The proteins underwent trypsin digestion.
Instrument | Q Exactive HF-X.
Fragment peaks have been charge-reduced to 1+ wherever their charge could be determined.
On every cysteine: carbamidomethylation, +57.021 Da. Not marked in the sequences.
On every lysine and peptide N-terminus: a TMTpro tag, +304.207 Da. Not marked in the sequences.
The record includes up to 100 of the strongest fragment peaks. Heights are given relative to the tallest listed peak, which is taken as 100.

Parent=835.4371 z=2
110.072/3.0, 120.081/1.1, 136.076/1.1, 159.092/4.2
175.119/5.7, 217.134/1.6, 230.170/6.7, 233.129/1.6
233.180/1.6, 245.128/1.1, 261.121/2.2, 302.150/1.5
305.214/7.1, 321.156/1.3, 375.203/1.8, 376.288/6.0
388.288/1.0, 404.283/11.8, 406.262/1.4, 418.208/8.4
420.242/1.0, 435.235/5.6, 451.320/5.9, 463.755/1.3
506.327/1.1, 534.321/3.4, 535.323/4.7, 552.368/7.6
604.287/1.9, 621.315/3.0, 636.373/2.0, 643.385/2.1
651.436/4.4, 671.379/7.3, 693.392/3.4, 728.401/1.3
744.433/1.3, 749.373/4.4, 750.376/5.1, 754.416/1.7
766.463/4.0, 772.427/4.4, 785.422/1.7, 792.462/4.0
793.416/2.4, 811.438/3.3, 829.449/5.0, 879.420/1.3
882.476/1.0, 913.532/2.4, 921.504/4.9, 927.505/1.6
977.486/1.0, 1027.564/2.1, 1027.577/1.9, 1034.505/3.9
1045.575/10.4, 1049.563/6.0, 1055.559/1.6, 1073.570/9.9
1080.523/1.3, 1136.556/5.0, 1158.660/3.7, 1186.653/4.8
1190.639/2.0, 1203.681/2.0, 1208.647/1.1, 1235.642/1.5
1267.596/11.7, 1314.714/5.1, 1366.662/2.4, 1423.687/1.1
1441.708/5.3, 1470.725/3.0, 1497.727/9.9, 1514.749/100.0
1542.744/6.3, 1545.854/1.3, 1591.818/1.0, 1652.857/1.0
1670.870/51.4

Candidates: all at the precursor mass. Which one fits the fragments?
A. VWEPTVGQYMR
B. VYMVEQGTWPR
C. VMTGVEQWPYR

C, that is, VMTGVEQWPYR. Matching the b and y ions to the spectrum gives 3 for A, 2 for B and 14 for C.

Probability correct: 99%
Assignments:
136.076: imm(Y)
159.092: imm(W)
175.119: y1
305.214: tag ion
321.156: y2-NH3
376.288: a1
404.283: b1
418.208: y3-NH3
435.235: y3
535.323: b2
604.287: y4-NH3
621.315: y4
636.373: b3
693.392: b4
749.373: y5
792.462: b5
921.504: b6
977.486: y7
1034.505: y8
1049.563: b7
1235.642: b8